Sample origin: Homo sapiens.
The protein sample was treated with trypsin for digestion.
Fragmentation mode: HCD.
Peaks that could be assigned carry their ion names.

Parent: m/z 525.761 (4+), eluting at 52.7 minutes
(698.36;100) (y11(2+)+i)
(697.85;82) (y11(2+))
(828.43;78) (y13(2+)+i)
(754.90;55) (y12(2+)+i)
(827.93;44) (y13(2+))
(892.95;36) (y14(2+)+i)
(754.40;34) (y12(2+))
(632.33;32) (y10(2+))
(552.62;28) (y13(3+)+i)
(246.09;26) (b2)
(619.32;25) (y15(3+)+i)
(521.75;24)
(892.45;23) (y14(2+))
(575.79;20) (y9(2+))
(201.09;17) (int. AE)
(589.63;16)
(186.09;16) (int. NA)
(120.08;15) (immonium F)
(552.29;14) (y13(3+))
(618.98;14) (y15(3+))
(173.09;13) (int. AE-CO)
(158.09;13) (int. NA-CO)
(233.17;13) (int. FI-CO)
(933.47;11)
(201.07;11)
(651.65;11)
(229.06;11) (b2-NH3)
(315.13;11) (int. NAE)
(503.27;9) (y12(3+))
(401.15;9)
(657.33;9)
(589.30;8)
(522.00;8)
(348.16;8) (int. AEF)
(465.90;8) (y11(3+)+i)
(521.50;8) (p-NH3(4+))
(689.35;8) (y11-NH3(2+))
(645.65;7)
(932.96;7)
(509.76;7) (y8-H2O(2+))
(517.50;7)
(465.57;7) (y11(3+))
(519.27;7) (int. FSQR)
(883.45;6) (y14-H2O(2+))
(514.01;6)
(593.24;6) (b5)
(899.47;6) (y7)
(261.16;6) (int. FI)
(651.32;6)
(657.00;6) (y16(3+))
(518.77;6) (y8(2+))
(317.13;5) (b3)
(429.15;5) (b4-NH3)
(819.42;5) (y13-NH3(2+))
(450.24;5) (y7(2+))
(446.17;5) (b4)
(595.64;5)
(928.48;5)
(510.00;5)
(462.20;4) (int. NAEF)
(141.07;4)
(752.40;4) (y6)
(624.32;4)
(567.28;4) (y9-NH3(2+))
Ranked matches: {"MNAEFIMLNHFSQRYAK": "99%"}
Monoisotopic mass: 2099.0081 Da
Intensity explained: 84%
Organism: Homo sapiens
Neutral mass: 2099.015 Da
Stretches of unproven order: S12-K17